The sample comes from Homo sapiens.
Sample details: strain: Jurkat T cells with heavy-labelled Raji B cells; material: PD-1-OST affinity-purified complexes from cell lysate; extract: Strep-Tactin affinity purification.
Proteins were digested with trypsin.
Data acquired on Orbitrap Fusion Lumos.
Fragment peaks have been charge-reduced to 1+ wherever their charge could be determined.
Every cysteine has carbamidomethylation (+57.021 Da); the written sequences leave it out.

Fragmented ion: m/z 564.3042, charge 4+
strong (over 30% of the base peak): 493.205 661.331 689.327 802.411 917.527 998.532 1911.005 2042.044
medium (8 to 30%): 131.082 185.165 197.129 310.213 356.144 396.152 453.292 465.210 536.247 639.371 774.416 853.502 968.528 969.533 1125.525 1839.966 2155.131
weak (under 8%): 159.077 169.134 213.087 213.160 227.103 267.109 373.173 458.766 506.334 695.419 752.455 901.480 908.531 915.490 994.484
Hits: none found